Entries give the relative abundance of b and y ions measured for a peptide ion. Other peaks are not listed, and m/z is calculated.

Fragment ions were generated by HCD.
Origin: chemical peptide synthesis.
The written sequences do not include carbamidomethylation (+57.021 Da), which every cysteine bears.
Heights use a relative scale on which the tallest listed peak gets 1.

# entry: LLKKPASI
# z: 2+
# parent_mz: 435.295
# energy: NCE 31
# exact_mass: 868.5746
(132.102 0.17) = y1+
(219.134 0.25) = y2+
(227.175 0.17) = b2+
(242.186 0.12) = b4++
(290.171 0.02) = y3+
(322.211 0.12) = y6++
(355.270 0.01) = b3+
(369.747 0.04) = b7++
(378.753 0.49) = y7++
(387.224 0.89) = y4+
(483.365 0.04) = b4+
(515.319 0.41) = y5+
(643.414 1.00) = y6+
(651.455 0.05) = b6+
(738.487 0.09) = b7+
(756.498 0.35) = y7+

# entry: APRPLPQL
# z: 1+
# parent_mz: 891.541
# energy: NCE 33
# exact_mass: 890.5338
(169.097 0.05) = b2+
(325.198 0.75) = b3+
(357.213 1.00) = y3+
(535.335 0.16) = b5+
(567.350 0.32) = y5+
(723.451 0.39) = y6+
(760.446 0.18) = b7+
(820.504 0.07) = y7+

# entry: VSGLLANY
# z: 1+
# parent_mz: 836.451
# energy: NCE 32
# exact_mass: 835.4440
(182.081 0.17) = y1+
(187.108 0.17) = b2+
(244.129 0.64) = b3+
(296.124 0.43) = y2+
(357.213 1.00) = b4+
(367.161 0.16) = y3+
(470.297 0.22) = b5+
(480.245 0.08) = y4+
(541.334 0.17) = b6+
(593.329 0.11) = y5+
(655.377 0.12) = b7+

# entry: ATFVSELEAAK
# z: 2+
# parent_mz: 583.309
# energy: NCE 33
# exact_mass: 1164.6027
(147.113 0.11) = y1+
(173.092 0.17) = b2+
(218.150 0.07) = y2+
(289.187 0.15) = y3+
(320.160 0.09) = b3+
(374.198 0.01) = y7++
(418.230 0.09) = y4+
(419.229 0.03) = b4+
(497.266 0.02) = y9++
(531.314 0.10) = y5+
(660.356 0.11) = y6+
(747.388 1.00) = y7+
(748.388 0.24) = b7+
(846.457 0.46) = y8+
(993.525 0.26) = y9+

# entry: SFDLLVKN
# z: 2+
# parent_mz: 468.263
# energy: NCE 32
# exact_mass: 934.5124
(133.061 0.21) = y1+
(235.108 0.46) = b2+
(261.156 1.00) = y2+
(350.135 0.74) = b3+
(360.224 0.41) = y3+
(463.219 0.12) = b4+
(473.308 0.25) = y4+
(576.303 0.05) = b5+
(586.392 0.19) = y5+
(701.419 0.49) = y6+
(848.488 0.03) = y7+